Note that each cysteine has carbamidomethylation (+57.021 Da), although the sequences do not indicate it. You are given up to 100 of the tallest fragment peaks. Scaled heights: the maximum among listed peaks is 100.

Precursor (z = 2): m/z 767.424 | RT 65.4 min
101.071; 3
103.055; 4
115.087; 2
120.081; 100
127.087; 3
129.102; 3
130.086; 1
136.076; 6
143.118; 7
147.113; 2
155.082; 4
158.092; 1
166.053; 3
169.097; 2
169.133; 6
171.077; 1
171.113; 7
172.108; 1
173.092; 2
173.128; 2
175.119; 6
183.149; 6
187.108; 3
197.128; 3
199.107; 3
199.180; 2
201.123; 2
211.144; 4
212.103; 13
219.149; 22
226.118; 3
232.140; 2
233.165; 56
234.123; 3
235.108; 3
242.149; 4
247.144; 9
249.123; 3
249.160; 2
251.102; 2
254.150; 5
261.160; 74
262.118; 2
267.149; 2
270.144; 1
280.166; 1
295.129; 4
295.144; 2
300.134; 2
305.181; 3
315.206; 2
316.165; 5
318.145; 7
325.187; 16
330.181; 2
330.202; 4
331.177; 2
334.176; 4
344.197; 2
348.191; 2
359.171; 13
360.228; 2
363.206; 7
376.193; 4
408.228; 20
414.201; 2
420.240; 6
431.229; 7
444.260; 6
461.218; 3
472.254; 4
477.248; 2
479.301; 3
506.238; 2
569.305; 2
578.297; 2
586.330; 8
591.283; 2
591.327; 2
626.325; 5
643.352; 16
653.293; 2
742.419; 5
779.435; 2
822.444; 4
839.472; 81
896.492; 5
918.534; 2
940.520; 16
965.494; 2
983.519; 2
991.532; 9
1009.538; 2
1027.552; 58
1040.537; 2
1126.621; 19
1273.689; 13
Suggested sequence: FLFVSTPVGPLGSGR
Certainty: very high, 99%
Next best: none close
Chemical formula: C72H112N18O19; Calculated mass: 1532.8351 Da; Intensity explained: 79%; Backbone bonds with an ion: 11 of 14; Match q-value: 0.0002
Ion assignments:
120.081  immonium F
127.087  int(GP-CO)
143.118  int(LG-CO)
155.082  int(GP)
158.092  y1-NH3
169.097  int(VS-H2O)
169.133  int(PV-CO)
171.113  int(LG)
175.119  y1
183.149  int(PL-CO)
187.108  int(VS)
197.128  int(PV)
199.107  int(TP)
211.144  int(PL)
219.149  int(FV-CO)
232.140  y2
233.165  a2
247.144  int(FV)
254.150  int(PVG)
261.160  b2
316.165  int(FVS-H2O)
325.187  int(GPLG)
334.176  int(FVS)
359.171  y4-NH3
360.228  int(LFV)
376.193  y4
408.228  b3
420.240  y9^2
472.254  y5-NH3
569.305  y6-NH3
586.330  y6
626.325  y7-NH3
643.352  y7
742.419  y8
822.444  y9-NH3
839.472  y9
940.520  y10
1009.538  y11-H2O
1027.552  y11
1126.621  y12
1273.689  y13

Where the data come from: The biological material was derived from Synechococcus elongatus PCC 7942 = FACHB-805. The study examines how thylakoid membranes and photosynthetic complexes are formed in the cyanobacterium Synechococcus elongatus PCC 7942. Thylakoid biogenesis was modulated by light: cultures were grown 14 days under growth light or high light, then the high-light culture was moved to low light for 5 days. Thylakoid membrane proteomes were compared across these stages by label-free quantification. Sample details: strain: PCC 7942; material: isolated thylakoid membranes; genotype: wild type; medium: BG11; treatment: growth light (40 µmol photons m-2 s-1); time: 14 days. The proteins were cleaved with trypsin. Analysis was carried out on Q Exactive.